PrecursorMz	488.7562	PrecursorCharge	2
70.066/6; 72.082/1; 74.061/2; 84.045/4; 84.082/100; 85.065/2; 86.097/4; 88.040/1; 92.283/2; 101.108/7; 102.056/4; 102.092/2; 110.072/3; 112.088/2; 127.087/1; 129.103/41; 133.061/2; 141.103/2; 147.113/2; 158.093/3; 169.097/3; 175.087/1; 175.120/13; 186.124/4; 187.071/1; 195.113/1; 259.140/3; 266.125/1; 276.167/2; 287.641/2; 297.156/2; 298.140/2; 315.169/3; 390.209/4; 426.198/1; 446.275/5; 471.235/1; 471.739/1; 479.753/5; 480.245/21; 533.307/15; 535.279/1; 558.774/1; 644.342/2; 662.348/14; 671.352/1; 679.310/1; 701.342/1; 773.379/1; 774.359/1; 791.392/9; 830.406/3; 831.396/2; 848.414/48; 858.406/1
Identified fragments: y1 +R at 175.120, y2 +T at 276.167, y4 +GL at 446.275, y5 +S at 533.307, y6 +E at 662.348, y7 +E at 791.392, y8 +G at 848.414, b2 +KG at 186.124, b3 +E at 315.169, b5++ +ES at 266.125, b7 +GL at 701.342, y1-NH3 at 158.093, y2-NH3 at 259.140, y6-H2O at 644.342, y7-H2O at 773.379, y7-NH3 at 774.359, y8-H2O at 830.406, y8-NH3 at 831.396, b2-NH3 at 169.097, b3-H2O at 297.156, b3-NH3 at 298.140, b4-H2O at 426.198, a1 at 101.108, prec-H2O++ at 479.753, prec-NH3++ at 480.245, int GE at 187.071, imm(T) at 74.061, imm(E-H2O) at 84.045, imm(K-NH3) at 84.082, imm(L/I) at 86.097, imm(E) at 102.056, imm(R-NH3) at 112.088
Best match: KGEESGLTR (prob. 0.99)
Modifications: none
Elemental formula: C39H69N13O16
Calculated monoisotopic mass: 975.4985 Da
Mass error: -0.7 ppm
Bond coverage: 7 of 8
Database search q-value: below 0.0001
Protein: Methyltransferase type 11 domain-containing protein (FUG_LOCUS35077, A0A2H3FJC3)
Protein positions: 135-143
Species: Gibberella zeae

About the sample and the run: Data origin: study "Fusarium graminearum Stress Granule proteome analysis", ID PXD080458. Taxon: Fusarium graminearum. The sample: extract: stress granule-enriched fraction. Protease for the digest: trypsin. Source instrument: Q Exactive.